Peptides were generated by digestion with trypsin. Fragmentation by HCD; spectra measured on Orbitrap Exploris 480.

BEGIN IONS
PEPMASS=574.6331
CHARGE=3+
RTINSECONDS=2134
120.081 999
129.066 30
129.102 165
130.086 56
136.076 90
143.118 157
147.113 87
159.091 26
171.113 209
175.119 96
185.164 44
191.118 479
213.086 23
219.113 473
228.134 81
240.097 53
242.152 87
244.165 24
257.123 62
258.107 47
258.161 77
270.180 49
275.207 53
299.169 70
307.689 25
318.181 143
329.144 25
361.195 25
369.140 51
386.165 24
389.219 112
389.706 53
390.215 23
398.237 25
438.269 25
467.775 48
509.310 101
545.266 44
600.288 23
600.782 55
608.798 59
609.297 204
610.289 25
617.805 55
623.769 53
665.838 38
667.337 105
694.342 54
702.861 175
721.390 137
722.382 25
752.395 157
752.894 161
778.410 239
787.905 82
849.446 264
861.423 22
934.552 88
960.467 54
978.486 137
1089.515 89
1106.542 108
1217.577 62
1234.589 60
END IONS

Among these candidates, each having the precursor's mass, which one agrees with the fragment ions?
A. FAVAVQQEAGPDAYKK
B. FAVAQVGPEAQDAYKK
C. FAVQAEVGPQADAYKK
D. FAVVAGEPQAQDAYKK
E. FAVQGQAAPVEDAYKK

FAVAVQQEAGPDAYKK, option A. Compare the matched b and y ions: 20 for A, 12 for B, 9 for C, 11 for D and 9 for E.

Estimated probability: 99%
Interpreted peaks: 120.081 (F immonium), 129.066 (int(AG)), 129.102 (y1-H2O), 130.086 (y1-NH3), 136.076 (Y immonium), 143.118 (int(AV-CO)), 147.113 (y1), 171.113 (int(AV)), 191.118 (a2), 213.086 (int(PD)), 219.113 (b2), 228.134 (int(VQ)), 240.097 (int(QE-H2O)), 242.152 (int(AVA)), 257.123 (int(QQ)), 258.107 (int(QE)), 270.180 (int(VAV)), 275.207 (y2), 299.169 (int(AVQ)), 318.181 (b3), 329.144 (int(QEA)), 361.195 (y6²⁺), 386.165 (int(QQE)), 389.219 (b4), 389.706 (y7²⁺), 398.237 (int(VAVQ)), 438.269 (y3), 509.310 (y4), 545.266 (y10-NH3²⁺), 608.798 (y11-H2O²⁺), 609.297 (y11-NH3²⁺), 617.805 (y11²⁺), 667.337 (y12²⁺), 694.342 (y13-NH3²⁺), 702.861 (y13²⁺), 721.390 (y6), 752.395 (y14²⁺), 752.894 (y14²⁺ 13C), 778.410 (y7), 787.905 (y15²⁺), 849.446 (y8), 960.467 (y9-H2O), 978.486 (y9), 1089.515 (y10-NH3), 1106.542 (y10), 1217.577 (y11-NH3), 1234.589 (y11)